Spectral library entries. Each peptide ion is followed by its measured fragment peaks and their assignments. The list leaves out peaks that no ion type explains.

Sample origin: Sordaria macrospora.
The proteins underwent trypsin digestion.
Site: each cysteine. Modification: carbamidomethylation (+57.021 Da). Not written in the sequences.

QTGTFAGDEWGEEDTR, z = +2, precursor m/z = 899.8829
-----
• 131.082(55) (int TG-28)
• 159.077(23) (int TG)
• 175.120(45) (y1)
• 202.119(51) (a2)
• 212.103(73) (b2-18)
• 213.087(42) (b2-17)
• 230.114(107) (b2)
• 242.113(28) (int TGT-18)
• 260.126(22) (int TGT)
• 269.126(25) (b3-18)
• 276.167(563) (y2)
• 287.136(24) (b3)
• 370.173(69) (b4-18)
• 371.157(214) (b4-17)
• 388.184(57) (b4)
• 391.198(59) (y3)
• 517.243(46) (b5-18)
• 518.227(118) (b5-17)
• 520.238(91) (y4)
• 588.279(58) (b6-18)
• 589.263(58) (b6-17)
• 606.288(19) (b6)
• 649.277(51) (y5)
• 706.301(376) (y6)
• 760.331(58) (b8-18)
• 889.377(30) (b9-18)
• 890.875(223) (precursor-18^2)
• 892.383(365) (y7)
• 1003.412(72) (y8-18)
• 1021.425(340) (y8)
• 1075.443(30) (b10-18)
• 1118.433(18) (y9-18)
• 1136.452(191) (y9)
• 1175.469(56) (y10-18)
• 1193.470(1000) (y10)
• 1246.499(38) (y11-18)
• 1264.514(729) (y11)
• 1411.577(336) (y12)
• 1505.582(104) (b14-18)
• 1512.629(79) (y13)
• 1569.650(302) (y14)
-----
Match confidence: 99%